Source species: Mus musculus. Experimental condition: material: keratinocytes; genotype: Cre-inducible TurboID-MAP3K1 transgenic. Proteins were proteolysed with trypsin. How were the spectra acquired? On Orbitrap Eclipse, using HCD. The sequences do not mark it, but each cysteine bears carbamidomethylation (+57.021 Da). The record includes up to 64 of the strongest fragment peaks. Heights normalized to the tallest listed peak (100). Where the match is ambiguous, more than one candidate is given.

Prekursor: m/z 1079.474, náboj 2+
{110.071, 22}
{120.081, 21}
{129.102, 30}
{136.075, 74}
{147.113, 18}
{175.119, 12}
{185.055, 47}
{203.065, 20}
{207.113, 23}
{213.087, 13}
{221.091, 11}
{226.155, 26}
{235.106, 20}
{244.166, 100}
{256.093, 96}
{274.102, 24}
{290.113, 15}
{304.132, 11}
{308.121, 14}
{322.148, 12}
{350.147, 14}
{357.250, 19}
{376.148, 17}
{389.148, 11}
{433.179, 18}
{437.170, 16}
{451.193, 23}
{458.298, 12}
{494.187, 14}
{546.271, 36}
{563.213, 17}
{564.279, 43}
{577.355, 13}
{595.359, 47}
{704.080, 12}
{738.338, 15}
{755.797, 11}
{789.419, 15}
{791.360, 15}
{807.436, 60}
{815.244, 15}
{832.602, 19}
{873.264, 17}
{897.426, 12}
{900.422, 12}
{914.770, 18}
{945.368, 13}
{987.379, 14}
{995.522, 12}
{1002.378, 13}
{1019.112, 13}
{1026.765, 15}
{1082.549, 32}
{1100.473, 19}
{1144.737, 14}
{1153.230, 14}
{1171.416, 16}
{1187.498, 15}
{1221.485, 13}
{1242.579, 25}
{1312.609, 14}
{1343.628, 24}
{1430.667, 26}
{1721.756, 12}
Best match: DSAYGSFSTCSSTPDHTLPK, probability 0.99
Modified residues: only the fixed ones | Formula: C91H136N24O35S | Theoretical neutral mass: 2156.9321 Da | Explained intensity: 67% | Backbone bonds with an ion: 15 of 19 | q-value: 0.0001 | Order not shown by the fragments: D1-S2, S6-F7, S12-T13, P14-D15
Ions assigned:
{110.071, 22} [immonium H]
{120.081, 21} [immonium F]
{129.102, 30} [y1-H2O]
{136.075, 74} [immonium Y]
{147.113, 18} [y1]
{175.119, 12} [unknown]
{185.055, 47} [b2-H2O]
{203.065, 20} [b2]
{207.113, 23} [int AY-CO]
{213.087, 13} [int PD]
{221.091, 11} [int YG]
{226.155, 26} [y2-H2O]
{235.106, 20} [int AY]
{244.166, 100} [y2]
{256.093, 96} [b3-H2O]
{274.102, 24} [b3]
{290.113, 15} [unknown]
{304.132, 11} [unknown]
{308.121, 14} [unknown]
{322.148, 12} [unknown]
{350.147, 14} [int PDH]
{357.250, 19} [y3]
{376.148, 17} [unknown]
{389.148, 11} [unknown]
{433.179, 18} [unknown]
{437.170, 16} [b4]
{451.193, 23} [int TPDH]
{458.298, 12} [y4]
{494.187, 14} [b5]
{546.271, 36} [unknown]
{563.213, 17} [b6-H2O]
{564.279, 43} [int PDHTL]
{577.355, 13} [y5-H2O]
{595.359, 47} [y5]
{704.080, 12} [unknown]
{738.338, 15} [unknown]
{755.797, 11} [unknown]
{789.419, 15} [y7-H2O]
{791.360, 15} [unknown]
{807.436, 60} [y7]
{815.244, 15} [unknown]
{832.602, 19} [unknown]
{873.264, 17} [unknown]
{897.426, 12} [unknown]
{900.422, 12} [unknown]
{914.770, 18} [unknown]
{945.368, 13} [unknown]
{987.379, 14} [unknown]
{995.522, 12} [y9]
{1002.378, 13} [unknown]
{1019.112, 13} [unknown]
{1026.765, 15} [unknown]
{1082.549, 32} [y10]
{1100.473, 19} [unknown]
{1144.737, 14} [unknown]
{1153.230, 14} [unknown]
{1171.416, 16} [unknown]
{1187.498, 15} [unknown]
{1221.485, 13} [unknown]
{1242.579, 25} [y11]
{1312.609, 14} [unknown]
{1343.628, 24} [y12]
{1430.667, 26} [y13]
{1721.756, 12} [unknown]